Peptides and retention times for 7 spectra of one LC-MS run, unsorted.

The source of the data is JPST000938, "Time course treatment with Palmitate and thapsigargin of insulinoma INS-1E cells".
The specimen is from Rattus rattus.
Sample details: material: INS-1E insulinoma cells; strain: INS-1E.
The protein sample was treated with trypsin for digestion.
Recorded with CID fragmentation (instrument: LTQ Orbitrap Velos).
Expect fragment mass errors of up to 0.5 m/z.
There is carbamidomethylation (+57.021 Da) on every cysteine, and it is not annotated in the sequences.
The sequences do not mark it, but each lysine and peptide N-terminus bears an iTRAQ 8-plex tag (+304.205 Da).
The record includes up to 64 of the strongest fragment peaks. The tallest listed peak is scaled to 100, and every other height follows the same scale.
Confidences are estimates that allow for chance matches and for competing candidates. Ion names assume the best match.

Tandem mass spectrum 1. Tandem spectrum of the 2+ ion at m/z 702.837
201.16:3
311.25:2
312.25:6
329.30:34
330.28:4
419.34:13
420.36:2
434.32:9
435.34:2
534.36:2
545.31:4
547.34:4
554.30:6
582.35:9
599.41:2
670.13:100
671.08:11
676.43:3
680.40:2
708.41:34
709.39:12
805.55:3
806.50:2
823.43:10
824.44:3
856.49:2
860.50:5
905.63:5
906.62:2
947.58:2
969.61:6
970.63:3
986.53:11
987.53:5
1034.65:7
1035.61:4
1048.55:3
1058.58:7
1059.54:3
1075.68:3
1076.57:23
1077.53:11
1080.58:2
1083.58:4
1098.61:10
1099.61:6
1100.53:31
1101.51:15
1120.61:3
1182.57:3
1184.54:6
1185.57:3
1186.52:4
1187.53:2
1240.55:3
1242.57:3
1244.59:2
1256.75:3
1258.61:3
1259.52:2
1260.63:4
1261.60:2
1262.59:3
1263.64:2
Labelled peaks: 329.30 = y3 +PGR | 545.31 = y5 +SE | 708.41 = y6 +Y | 823.43 = y7 +D | 986.53 = y8 +Y | 419.34 = b1 +N | 582.35 = b2 +Y | 860.50 = b4 +DY | 947.58 = b5 +S | 1076.57 = b6 +E | 311.25 = y3-18 | 312.25 = y3-17 | 680.40 = b3-17 | 1058.58 = b6-18 | 1048.55 = a6 | 420.36 = b1 M+1 | 709.39 = y6 M+1 | 824.44 = y7 M+1 | 987.53 = y8 M+1 | 1077.53 = b6 M+1
Suggested sequence: NYDYSEPGR
Certainty: 0.99
RT (min): 17.0

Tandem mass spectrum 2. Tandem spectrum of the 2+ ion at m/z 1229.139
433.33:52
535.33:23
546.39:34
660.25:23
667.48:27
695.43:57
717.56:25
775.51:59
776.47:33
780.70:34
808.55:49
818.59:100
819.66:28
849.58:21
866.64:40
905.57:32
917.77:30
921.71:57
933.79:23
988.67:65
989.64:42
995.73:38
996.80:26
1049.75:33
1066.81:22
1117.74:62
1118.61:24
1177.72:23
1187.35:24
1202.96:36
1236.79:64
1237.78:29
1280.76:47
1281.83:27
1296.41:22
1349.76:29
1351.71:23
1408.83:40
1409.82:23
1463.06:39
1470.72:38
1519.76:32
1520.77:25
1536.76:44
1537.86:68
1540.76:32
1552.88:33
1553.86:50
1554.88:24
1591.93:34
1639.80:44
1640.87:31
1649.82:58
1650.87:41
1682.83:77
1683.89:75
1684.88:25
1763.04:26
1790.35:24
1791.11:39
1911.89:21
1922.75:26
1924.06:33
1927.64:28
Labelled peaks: 818.59 = y7 | 917.77 = y8 +V | 988.67 = y9 +A | 1117.74 = y10 +E | 1280.76 = y11 +Y | 1408.83 = y12 +Q | 1536.76 = y13 +Q | 1649.82 = y14 +I | 1763.04 = y15 +L | 535.33 = b2 +TE | 695.43 = b3 +C | 808.55 = b4 +L | 921.71 = b5 +I | 1049.75 = b6 +Q | 1177.72 = b7 +Q | 1540.76 = b10 +YEA | 1639.80 = b11 +V | 667.48 = a3 | 819.66 = y7 M+1 | 989.64 = y9 M+1 | 1118.61 = y10 M+1 | 1281.83 = y11 M+1 | 1409.82 = y12 M+1 | 1640.87 = b11 M+1 | 1650.87 = y14 M+1
Suggested sequence: TECLIQQYEAVSLLNSER
Certainty: 0.90
RT (min): 78.5

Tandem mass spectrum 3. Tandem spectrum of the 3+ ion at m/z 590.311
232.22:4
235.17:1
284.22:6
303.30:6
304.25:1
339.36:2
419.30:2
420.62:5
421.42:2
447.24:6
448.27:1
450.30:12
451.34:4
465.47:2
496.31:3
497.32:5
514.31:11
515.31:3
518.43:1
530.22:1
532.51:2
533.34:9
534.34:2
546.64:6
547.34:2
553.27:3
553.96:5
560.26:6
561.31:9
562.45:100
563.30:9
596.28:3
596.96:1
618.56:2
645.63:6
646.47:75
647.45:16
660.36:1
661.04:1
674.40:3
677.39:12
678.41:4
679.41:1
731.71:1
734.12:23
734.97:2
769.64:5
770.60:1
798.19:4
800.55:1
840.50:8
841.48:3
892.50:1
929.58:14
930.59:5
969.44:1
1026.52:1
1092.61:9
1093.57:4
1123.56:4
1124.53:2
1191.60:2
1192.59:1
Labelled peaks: 232.22 = y2 +GR | 303.30 = y3 +A | 450.30 = y4 +M(ox) | 677.39 = y6 +VQ | 339.36 = y6(2+) | 840.50 = y7 +Y | 1026.52 = y9 +GE | 1123.56 = y10 +P | 562.45 = y10(2+) | 533.34 = b2 +DL | 646.47 = b3 +L | 800.55 = b5 +PG | 929.58 = b6 +E | 465.47 = b6(2+) | 1092.61 = b7 +Y | 1191.60 = b8 +V | 734.12 = b10(2+) +QM(ox) | 769.64 = b11(2+) +A | 798.19 = b12(2+) +G | 560.26 = y5-18 | 561.31 = y5-17 | 553.27 = y10-18(2+) | 451.34 = y4 M+1 | 534.34 = b2 M+1 | 647.45 = b3 M+1 | 678.41 = y6 M+1 | 841.48 = y7 M+1 | 930.59 = b6 M+1 | 1093.57 = b7 M+1 | 1124.53 = y10 M+1 | 1192.59 = b8 M+1
Suggested sequence: DLLPGEYVQM(ox)AGR
Certainty: 0.99
RT (min): 60.1

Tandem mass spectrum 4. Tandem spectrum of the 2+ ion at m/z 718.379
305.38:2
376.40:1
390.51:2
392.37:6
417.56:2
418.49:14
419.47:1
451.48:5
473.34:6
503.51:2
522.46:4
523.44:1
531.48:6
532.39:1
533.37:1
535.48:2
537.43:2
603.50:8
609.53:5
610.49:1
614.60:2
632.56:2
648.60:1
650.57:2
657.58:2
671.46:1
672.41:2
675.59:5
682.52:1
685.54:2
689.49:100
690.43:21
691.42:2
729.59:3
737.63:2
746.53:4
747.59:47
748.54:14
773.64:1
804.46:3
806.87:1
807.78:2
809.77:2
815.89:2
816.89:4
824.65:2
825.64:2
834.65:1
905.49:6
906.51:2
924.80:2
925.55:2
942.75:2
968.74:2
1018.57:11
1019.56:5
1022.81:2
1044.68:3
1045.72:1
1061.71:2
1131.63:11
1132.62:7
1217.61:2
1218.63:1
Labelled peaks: 392.37 = y3 +GCR | 689.49 = y6 +PAE | 804.46 = y7 +D | 905.49 = y8 +T | 1018.57 = y9 +L | 418.49 = b1 +L | 531.48 = b2 +L | 747.59 = b4 +TD | 1044.68 = b7 +PAE | 614.60 = b3-18 | 729.59 = b4-18 | 419.47 = b1 M+1 | 532.39 = b2 M+1 | 690.43 = y6 M+1 | 748.54 = b4 M+1 | 906.51 = y8 M+1 | 1019.56 = y9 M+1 | 1045.72 = b7 M+1
Suggested sequence: LLTDPAEGCR
Certainty: 0.99
RT (min): 49.5

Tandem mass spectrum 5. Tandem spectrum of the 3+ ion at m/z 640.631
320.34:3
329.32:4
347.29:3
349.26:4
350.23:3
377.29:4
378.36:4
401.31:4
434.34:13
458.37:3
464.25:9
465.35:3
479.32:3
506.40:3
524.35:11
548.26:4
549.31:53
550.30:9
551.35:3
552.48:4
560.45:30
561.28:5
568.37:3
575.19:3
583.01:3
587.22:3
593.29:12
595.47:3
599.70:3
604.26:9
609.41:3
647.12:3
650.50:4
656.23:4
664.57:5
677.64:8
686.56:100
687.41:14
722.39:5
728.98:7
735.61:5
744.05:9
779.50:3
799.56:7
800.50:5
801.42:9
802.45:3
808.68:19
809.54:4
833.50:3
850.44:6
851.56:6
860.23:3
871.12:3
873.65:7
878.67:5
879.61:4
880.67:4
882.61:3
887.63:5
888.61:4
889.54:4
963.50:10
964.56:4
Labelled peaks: 464.25 = y3 +CER | 593.29 = y4 +E | 722.39 = y5 +E | 850.44 = y6 +Q | 963.50 = y7 +L | 560.45 = y8(2+) +R | 686.56 = y10(2+) +HD | 744.05 = y11(2+) +D | 434.34 = b1 +E | 549.31 = b2 +D | 801.42 = b4 +HD | 465.35 = y3 M+1 | 550.30 = b2 M+1 | 802.45 = b4 M+1 | 964.56 = y7 M+1
Suggested sequence: EDHDRLQEECER
Certainty: 0.99
RT (min): 10.7

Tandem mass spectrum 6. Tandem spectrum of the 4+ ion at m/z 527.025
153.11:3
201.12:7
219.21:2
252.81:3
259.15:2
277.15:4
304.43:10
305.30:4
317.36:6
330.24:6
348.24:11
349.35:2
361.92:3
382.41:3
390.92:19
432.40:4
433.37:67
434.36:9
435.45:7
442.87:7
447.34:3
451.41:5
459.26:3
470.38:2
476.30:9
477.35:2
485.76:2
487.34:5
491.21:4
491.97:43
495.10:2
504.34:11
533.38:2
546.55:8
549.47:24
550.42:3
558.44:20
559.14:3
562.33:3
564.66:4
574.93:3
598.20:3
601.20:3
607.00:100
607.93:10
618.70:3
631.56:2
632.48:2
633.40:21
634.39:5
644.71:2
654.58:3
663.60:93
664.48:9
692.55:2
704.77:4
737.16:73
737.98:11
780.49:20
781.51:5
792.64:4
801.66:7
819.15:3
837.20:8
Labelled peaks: 304.43 = y2(2+) +KR | 549.47 = y6(2+) | 607.00 = y7(2+) +D | 663.60 = y8(2+) +L | 737.16 = y9(2+) +M(ox) | 837.20 = y11(2+) +AE | 558.44 = y11(3+) | 433.37 = b1 +Q | 504.34 = b2 +A | 633.40 = b3 +E | 780.49 = b4 +M(ox) | 390.92 = b4(2+) | 487.34 = b2-17 | 476.30 = a2 | 491.97 = y9(3+) or y5(2+) | 434.36 = b1 M+1 | 634.39 = b3 M+1 | 781.51 = b4 M+1
Suggested sequence: QAEM(ox)LDDLM(ox)DKR
Certainty: 0.99
RT (min): 44.8

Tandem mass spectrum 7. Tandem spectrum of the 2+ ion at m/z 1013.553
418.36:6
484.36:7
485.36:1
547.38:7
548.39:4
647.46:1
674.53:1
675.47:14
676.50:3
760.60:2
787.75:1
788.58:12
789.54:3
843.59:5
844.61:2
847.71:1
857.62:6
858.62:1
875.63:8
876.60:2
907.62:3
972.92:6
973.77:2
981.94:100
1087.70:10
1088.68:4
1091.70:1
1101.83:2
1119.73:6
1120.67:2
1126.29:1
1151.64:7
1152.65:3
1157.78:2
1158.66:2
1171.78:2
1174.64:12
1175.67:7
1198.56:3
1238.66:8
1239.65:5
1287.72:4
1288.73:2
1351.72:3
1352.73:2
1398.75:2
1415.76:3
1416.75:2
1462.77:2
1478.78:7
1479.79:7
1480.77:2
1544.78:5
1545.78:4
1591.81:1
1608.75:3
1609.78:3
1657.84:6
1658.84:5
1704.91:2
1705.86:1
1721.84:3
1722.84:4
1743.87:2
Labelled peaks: 548.39 = y4 | 907.62 = y7 +PFD | 1151.64 = y9 +PF | 1238.66 = y10 +S | 1351.72 = y11 +I | 1608.75 = y13 +EQ | 418.36 = b1 +L | 547.38 = b2 +E | 675.47 = b3 +Q | 788.58 = b4 +I | 875.63 = b5 +S | 1119.73 = b7 +PF | 1478.78 = b10 +PFD | 1704.91 = b12 +LI | 857.62 = b5-18 | 647.46 = a3 | 760.60 = a4 | 789.54 = b4 M+1 | 876.60 = b5 M+1 | 1120.67 = b7 M+1 | 1152.65 = y9 M+1 | 1239.65 = y10 M+1 | 1352.73 = y11 M+1 | 1609.78 = y13 M+1 | 1705.86 = b12 M+1
Suggested sequence: LEQISPFPFDLIM(ox)R
Certainty: 0.99
RT (min): 88.3